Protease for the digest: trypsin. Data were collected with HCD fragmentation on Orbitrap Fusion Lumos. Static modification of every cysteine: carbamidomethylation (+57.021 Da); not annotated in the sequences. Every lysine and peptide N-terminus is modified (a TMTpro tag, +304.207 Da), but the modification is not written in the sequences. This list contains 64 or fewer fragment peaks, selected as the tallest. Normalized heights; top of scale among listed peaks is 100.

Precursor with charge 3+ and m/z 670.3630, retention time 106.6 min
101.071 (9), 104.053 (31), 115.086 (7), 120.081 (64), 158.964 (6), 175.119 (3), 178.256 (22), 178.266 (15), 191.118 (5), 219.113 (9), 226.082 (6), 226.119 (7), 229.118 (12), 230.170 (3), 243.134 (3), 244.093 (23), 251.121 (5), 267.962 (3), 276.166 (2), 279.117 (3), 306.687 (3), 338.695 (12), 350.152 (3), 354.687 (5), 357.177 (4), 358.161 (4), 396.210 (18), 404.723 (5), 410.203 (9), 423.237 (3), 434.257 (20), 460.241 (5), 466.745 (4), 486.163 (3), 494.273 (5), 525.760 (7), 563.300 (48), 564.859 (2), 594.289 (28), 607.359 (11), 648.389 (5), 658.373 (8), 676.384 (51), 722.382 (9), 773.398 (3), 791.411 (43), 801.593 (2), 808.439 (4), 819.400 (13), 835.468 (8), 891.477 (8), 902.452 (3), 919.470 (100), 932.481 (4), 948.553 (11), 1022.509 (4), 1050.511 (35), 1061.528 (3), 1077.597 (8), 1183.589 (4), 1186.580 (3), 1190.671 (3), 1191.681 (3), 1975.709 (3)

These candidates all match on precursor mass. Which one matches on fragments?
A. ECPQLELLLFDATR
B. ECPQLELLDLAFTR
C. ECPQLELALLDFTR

B = ECPQLELLDLAFTR.

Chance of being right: 99%
Fragment annotation:
175.12	y1
276.17	y2
423.24	y3
494.27	y4
607.36	y5
722.38	y6
835.47	y7
948.55	y8
1077.60	y9
1190.67	y10
434.26	b1
594.29	b2
819.40	b4
932.48	b5
1061.53	b6
101.07	Imm-Q
120.08	Imm-F
1191.68	y10+i